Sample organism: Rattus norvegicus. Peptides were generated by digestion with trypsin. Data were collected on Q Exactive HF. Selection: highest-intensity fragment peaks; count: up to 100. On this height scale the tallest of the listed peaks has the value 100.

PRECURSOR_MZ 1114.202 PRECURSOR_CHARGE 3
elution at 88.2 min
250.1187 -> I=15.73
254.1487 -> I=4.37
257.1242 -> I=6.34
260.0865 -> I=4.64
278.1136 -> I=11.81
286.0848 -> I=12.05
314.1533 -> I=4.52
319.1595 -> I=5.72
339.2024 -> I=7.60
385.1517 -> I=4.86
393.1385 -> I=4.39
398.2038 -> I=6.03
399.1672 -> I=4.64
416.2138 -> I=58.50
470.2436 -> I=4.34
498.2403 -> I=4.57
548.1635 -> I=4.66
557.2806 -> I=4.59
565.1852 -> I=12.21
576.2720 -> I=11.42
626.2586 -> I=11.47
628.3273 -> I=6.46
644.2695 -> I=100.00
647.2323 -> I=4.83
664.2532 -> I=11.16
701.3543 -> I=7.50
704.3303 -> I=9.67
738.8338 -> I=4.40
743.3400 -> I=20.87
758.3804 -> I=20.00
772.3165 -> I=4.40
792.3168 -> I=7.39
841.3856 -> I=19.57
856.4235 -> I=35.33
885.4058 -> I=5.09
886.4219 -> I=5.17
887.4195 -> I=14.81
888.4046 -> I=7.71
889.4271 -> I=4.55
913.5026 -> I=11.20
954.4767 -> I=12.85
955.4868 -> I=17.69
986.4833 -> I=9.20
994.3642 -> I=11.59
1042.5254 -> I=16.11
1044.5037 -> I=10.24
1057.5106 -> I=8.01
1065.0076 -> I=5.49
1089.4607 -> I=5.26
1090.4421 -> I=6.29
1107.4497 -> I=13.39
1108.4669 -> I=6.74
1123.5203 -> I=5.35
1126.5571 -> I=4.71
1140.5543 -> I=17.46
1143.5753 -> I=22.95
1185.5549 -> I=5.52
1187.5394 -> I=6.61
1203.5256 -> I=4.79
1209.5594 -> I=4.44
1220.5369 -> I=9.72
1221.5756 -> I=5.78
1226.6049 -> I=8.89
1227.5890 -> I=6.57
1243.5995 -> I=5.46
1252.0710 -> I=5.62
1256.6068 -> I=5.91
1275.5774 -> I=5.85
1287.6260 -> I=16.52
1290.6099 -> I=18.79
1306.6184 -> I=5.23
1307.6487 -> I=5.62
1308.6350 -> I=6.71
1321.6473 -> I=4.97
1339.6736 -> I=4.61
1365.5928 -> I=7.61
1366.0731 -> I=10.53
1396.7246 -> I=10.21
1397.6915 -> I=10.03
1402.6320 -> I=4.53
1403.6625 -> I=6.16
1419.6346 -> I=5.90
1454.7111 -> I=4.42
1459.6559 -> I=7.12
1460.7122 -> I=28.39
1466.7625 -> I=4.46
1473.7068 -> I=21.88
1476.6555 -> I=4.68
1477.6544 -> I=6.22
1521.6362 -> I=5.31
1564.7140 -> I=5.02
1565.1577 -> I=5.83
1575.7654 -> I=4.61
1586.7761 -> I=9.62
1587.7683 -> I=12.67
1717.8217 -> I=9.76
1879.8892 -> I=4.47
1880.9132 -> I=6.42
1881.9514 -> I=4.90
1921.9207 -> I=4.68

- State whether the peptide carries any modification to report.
  Yes. Present: oxidation on M21 and N-ethylmaleimide on C27.

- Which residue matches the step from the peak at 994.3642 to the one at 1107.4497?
  A residue mass of 113.0841, that of leucine or isoleucine (L/I), matches the observed gap of 113.0855.

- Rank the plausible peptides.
  NYDGDVQSDILAQGFGSLGLM[Oxidation]TSVLVC[Nethylmaleimide]PDGK
ID confidence: 0.90

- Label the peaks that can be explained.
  {"a2": 250.1187, "int AQG": 257.1242, "b2": 278.1136, "y3": 319.1595, "b3": 393.1385, "y4-H2O": 398.2038, "y4": 416.2138, "b5-NH3": 548.1635, "b5": 565.1852, "y5-H2O": 626.2586, "y5": 644.2695, "b6-NH3": 647.2323, "b6": 664.2532, "y6": 743.3400, "b7": 792.3168, "y7": 856.4235, "y8": 955.4868, "b9": 994.3642, "y9": 1042.5254, "b10-H2O": 1089.4607, "b10-NH3": 1090.4421, "b10": 1107.4497, "y10-NH3": 1126.5571, "y10": 1143.5753, "b11-NH3": 1203.5256, "b11": 1220.5369, "y11-CH4SO": 1226.6049, "y11": 1290.6099, "b13-NH3": 1402.6320, "b13": 1419.6346, "b14-NH3": 1459.6559, "y13": 1460.7122, "b14": 1476.6555, "b14 iso1": 1477.6544, "y16": 1717.8217, "y18": 1921.9207}

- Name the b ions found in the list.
  b2, b3, b5, b6, b7, b9, b10, b11, b13 and b14.

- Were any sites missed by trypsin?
  No.

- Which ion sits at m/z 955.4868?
  m/z 955.4868 is labelled y8, which refers to the last 8 residues (VLVCPDGK), charge 1+.

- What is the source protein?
  Isocitrate dehydrogenase [NADP], mitochondrial (Idh2, P56574), residues 310 to 340 (other genes whose proteins hold it: 1).